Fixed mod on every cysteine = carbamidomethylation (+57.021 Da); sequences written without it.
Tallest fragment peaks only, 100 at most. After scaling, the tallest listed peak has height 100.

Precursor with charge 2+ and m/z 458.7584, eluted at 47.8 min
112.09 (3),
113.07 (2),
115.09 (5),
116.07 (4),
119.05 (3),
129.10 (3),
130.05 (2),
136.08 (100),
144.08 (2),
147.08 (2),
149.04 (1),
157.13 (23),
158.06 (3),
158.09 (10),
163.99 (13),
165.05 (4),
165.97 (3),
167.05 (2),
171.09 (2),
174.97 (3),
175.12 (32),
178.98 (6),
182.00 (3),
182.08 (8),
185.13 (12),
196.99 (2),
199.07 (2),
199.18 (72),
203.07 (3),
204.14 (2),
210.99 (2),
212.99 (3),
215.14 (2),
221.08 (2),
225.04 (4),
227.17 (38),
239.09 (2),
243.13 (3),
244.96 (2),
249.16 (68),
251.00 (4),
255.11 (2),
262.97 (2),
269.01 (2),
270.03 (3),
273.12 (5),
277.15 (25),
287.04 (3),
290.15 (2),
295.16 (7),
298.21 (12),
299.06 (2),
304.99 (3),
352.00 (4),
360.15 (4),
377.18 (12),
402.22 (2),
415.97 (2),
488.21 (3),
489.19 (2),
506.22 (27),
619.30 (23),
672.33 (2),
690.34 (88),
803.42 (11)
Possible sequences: {"LLAIESDR": 0.99}
Elemental formula: C39H69N11O14; Error: -0.3 ppm; Explained intensity: 55%; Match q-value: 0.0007; Measured neutral mass: 915.502 Da
Fragment annotation: immonium R-17 112.09 | int. LA-28 157.13 | y1-17 158.09 | y1 175.12 | int. LA 185.13 | a2 199.18 | int. SD 203.07 | int. IE-28 215.14 | b2 227.17 | int. IE 243.13 | y2-17 273.12 | y2 290.15 | b3 298.21 | y3-17 360.15 | y3 377.18 | y7^2 402.22 | y4-18 488.21 | y4-17 489.19 | y4 506.22 | y5 619.30 | y6-18 672.33 | y6 690.34 | y7 803.42

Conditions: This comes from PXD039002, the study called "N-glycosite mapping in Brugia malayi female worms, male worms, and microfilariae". Derived from Brugia malayi. The sample: material: whole worms; time: adult female; treatment: PNGase F deglycosylation in 18O water; extract: total tryptic peptides (no enrichment). Enzymatic digestion was performed using trypsin. Instrument and fragmentation method: Q Exactive, HCD.